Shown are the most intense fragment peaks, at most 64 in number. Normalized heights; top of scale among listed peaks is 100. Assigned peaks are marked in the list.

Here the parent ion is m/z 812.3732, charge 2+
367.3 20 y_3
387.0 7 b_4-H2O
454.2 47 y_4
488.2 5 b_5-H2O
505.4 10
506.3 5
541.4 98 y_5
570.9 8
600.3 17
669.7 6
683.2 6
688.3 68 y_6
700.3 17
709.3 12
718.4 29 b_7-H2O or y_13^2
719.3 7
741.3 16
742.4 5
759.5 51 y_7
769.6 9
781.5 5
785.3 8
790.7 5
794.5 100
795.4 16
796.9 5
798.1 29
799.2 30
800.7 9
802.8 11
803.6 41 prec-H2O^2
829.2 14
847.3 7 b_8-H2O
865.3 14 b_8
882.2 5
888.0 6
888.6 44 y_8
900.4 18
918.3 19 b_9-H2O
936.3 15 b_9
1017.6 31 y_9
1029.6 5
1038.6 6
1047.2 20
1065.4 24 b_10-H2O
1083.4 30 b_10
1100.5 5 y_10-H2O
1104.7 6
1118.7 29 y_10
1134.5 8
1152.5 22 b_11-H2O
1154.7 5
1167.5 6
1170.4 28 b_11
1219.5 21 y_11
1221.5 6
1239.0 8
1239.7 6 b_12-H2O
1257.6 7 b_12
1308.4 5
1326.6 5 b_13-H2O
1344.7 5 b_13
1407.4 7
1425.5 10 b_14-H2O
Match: STSETTEEAFSSSVR[+6.0201], probability 99%
Modified residues: a heavy SILAC label on R15 | Chemical formula: C59[13C]6H104N18O30 | Precursor mass error: -3.0 ppm | Explained intensity: 60% | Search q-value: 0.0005 | Species: Mus musculus | Precursor neutral mass: 1622.732 Da

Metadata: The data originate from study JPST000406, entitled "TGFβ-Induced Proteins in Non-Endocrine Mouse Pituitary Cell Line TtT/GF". The sample derives from Mus musculus. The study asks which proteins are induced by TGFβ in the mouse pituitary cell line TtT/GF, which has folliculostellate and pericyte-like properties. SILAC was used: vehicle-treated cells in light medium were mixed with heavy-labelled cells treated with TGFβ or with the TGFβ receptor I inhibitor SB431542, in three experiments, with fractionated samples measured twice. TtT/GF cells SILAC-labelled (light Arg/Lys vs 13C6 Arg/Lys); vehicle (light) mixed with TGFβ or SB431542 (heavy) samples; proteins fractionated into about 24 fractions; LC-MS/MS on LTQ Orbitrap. Conditions of this sample: strain: TtT/GF; material: cultured cells; silac mix: vehicle (light) and TGFβ (heavy); fraction: fraction 3. The peptides come from proteins digested with trypsin. The mass spectrometer used for acquisition was LTQ Orbitrap. Fragment tolerance: 0.5 m/z.